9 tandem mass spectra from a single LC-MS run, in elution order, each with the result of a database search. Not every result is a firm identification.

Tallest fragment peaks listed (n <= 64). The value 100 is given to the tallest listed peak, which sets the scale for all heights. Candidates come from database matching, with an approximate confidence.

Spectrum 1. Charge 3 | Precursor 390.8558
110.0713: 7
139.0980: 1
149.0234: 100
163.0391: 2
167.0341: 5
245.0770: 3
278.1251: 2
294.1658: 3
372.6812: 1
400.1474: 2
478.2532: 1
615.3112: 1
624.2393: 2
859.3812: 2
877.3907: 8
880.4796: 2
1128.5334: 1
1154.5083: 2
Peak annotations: 400.1474 y3, 624.2393 y5, 877.3907 y7, 294.1658 b2, 245.0770 y2-H2O, 859.3812 y7-H2O, 110.0713 imm(H)
Candidate sequences:
1. RHPRSHHED - probable, 90%
Share of listed intensity explained: 19%
Precursor neutral mass: 1169.546 Da
Residues whose order the peaks leave open: R1-H2, P3-R4, S5-H6, H7-D9

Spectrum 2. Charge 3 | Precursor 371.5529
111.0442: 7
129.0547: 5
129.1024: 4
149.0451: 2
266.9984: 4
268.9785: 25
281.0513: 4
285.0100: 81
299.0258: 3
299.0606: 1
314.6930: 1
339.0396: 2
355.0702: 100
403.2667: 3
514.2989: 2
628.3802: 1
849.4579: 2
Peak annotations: 403.2667 y4, 628.3802 y6, 314.6930 y6++, 129.1024 y1-H2O, 514.2989 y5-NH3
Candidate sequences:
1. KVQEPQGKAK - possible, 60%
2. another sequence or form - possible, 40%
Precursor neutral mass: 1111.637 Da

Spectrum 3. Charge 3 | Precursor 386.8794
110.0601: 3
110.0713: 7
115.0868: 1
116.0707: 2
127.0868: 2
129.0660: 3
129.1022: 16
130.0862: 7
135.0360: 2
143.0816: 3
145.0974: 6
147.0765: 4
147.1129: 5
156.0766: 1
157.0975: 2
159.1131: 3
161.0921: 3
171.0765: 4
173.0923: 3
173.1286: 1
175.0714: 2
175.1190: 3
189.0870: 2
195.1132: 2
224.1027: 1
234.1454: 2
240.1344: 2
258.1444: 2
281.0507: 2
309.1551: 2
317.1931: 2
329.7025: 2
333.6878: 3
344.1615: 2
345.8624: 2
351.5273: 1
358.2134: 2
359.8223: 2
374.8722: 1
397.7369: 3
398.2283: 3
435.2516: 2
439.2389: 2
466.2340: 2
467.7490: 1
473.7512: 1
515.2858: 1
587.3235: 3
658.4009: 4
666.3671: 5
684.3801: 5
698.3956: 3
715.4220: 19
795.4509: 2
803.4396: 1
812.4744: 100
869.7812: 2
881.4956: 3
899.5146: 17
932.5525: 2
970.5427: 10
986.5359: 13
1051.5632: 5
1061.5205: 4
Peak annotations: 147.1129 y1, 658.4009 y5, 329.7025 y5++, 715.4220 y6, 358.2134 y6++, 812.4744 y7, 899.5146 y8, 986.5359 y9, 173.0923 b2, 129.1022 y1-H2O, 130.0862 y1-NH3, 258.1444 y2-NH3, 698.3956 y6-NH3, 795.4509 y7-NH3, 398.2283 y7-NH3++, 881.4956 y8-H2O, 145.0974 a2, 147.0765 internal SS-CO, 161.0921 internal TS-CO, 171.0765 internal TS-H2O, 175.0714 internal SS, 189.0870 internal TS, 439.2389 internal PGQR, 666.3671 internal PGQRVQ
Candidate sequences:
1. ATSSPGQRVQK - confident, 99%
Share of listed intensity explained: 69%
Precursor neutral mass: 1157.616 Da
Residues whose order the peaks leave open: A1-T2, Q7-Q10

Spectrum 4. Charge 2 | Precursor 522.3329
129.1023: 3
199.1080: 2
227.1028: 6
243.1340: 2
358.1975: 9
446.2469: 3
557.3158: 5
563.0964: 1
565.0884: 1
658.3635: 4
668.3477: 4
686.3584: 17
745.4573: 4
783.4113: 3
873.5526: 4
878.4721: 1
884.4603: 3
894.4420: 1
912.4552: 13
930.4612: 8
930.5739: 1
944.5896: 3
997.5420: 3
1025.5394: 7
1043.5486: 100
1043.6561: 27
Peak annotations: 745.4573 y6, 873.5526 y7, 944.5896 y8, 243.1340 y2-H2O, 1043.6561 precursor
Candidate sequences:
1. VAKSKLREL - probable, 90%
Share of listed intensity explained: 17%
Precursor neutral mass: 1042.651 Da
Residues whose order the peaks leave open: S4-L9

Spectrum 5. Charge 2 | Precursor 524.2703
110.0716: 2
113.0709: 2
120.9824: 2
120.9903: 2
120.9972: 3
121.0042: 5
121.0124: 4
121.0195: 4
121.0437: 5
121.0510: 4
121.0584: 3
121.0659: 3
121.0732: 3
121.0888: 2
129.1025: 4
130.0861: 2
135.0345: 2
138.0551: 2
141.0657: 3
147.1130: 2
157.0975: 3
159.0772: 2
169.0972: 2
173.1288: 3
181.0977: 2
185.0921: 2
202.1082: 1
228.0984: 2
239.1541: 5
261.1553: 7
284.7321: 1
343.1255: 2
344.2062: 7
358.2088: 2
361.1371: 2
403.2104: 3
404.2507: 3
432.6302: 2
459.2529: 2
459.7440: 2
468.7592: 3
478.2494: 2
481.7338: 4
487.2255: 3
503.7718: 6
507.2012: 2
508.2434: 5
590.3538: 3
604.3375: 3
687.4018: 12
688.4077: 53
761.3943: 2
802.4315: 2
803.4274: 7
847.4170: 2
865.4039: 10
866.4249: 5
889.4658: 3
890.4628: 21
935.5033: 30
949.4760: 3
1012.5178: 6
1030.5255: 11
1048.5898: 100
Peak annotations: 147.1130 y1, 404.2507 y4, 590.3538 y6, 687.4018 y7, 344.2062 y7++, 802.4315 y8, 889.4658 y9, 159.0772 b2, 361.1371 b4, 129.1025 y1-H2O, 130.0861 y1-NH3, 141.0657 b2-H2O, 228.0984 b3-H2O, 343.1255 b4-H2O
Candidate sequences:
1. GTSDPSVGSLK - probable, 90%
Share of listed intensity explained: 12%
Precursor neutral mass: 1046.526 Da
Residues whose order the peaks leave open: G1-T2, S6-V7, G8-L10

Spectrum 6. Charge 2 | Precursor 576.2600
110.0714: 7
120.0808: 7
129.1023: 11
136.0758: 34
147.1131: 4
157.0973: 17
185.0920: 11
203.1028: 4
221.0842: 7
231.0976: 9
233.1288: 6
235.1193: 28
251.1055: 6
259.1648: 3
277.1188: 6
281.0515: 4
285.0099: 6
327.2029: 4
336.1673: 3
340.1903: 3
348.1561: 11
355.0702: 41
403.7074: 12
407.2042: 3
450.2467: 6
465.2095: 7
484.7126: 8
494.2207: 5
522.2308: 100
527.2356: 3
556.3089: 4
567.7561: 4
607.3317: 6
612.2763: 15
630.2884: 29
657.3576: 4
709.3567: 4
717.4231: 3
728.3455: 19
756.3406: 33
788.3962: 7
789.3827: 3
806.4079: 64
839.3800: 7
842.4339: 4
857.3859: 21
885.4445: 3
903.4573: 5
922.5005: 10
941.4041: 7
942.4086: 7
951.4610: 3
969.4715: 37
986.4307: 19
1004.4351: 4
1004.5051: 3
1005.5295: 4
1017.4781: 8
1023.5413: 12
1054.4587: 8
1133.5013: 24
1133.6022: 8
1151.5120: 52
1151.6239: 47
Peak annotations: 630.2884 y5, 251.1055 b2, 407.2042 b3, 522.2308 b4, 756.3406 b6, 857.3859 b7, 986.4307 b8, 277.1188 y2-H2O, 612.2763 y5-H2O, 839.3800 b7-H2O, 484.7126 b8-H2O++, 728.3455 a6, 1151.5120 precursor, 336.1673 internal PHT, 465.2095 internal PHTE, 110.0714 imm(H), 120.0808 imm(F), 136.0758 imm(Y)
Candidate sequences:
1. YSRDPHTEF - confident, 99%
Share of listed intensity explained: 44%
Precursor neutral mass: 1150.505 Da
Residues whose order the peaks leave open: Y1-S2, P5-H6

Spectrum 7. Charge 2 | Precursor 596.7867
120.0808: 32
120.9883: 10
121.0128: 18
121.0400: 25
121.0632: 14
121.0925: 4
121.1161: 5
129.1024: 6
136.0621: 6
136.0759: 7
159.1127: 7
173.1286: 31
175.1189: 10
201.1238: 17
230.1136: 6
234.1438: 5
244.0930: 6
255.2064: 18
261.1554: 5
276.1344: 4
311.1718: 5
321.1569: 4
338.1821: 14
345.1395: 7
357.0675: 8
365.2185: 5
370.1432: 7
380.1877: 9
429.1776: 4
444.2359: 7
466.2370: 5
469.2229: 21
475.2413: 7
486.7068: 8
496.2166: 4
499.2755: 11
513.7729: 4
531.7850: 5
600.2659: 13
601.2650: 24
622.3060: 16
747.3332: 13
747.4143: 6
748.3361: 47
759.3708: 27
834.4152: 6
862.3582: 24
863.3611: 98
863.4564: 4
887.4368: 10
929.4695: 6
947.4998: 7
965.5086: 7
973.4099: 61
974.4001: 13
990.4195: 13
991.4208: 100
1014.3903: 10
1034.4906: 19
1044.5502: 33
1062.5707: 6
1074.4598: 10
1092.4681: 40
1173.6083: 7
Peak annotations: 175.1189 y1, 475.2413 y3, 622.3060 y4, 759.3708 y5, 380.1877 y5++, 887.4368 y6, 1034.4906 y7, 120.0808 imm(F)
Candidate sequences:
1. SAFQHFWNR - probable, 90%
Share of listed intensity explained: 13%
Precursor neutral mass: 1191.559 Da
Residues whose order the peaks leave open: S1-A2, W7-N8
Probable second peptide in the scan: VTQDFMMYR/2 at m/z 595.77, with 201.1238 b2, 338.1821 y2, 469.2229 y3, 600.2659 y4, 747.3332 y5, 862.3582 y6, 990.4195 y7

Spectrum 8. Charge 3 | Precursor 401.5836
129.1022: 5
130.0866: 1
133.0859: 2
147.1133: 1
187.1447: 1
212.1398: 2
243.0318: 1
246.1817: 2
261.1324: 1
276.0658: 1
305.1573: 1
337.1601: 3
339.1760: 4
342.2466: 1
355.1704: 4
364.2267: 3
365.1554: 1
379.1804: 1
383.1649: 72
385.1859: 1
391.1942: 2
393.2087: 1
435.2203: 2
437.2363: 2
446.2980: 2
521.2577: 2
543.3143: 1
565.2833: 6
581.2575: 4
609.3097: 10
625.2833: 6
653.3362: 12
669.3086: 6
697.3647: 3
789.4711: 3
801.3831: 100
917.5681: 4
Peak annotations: 147.1133 y1, 246.1817 y2, 446.2980 y4, 789.4711 y7, 917.5681 y8, 543.3143 b5, 129.1022 y1-H2O, 130.0866 y1-NH3
Candidate sequences:
1. ATLKELTSLVK - probable, 90%
Share of listed intensity explained: 7%
Precursor neutral mass: 1201.729 Da
Residues whose order the peaks leave open: A1-L3, L6-T7, S8-L9

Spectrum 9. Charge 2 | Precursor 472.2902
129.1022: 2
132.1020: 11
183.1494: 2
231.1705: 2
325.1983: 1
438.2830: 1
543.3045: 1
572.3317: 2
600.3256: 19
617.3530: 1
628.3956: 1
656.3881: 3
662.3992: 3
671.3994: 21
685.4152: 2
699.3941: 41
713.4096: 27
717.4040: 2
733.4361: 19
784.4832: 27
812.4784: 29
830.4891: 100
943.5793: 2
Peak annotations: 132.1020 y1, 231.1705 y2, 662.3992 y6, 733.4361 y7, 830.4891 y8, 438.2830 b4, 656.3881 b6, 713.4096 b7, 812.4784 b8, 183.1494 a2, 628.3956 a6, 685.4152 a7, 784.4832 a8, 943.5793 precursor, 325.1983 internal PAR, 543.3045 internal PARFA, 600.3256 internal PARFAG
Candidate sequences:
1. IPARFAGVL - confident, 99%
Share of listed intensity explained: 79%
Precursor neutral mass: 942.566 Da
Residues whose order the peaks leave open: F5-A6

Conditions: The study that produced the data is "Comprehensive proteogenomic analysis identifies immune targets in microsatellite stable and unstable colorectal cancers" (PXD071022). The sample is from Homo sapiens. Protease treatment was omitted before the peptides were measured. The measurements were made on Orbitrap Ascend.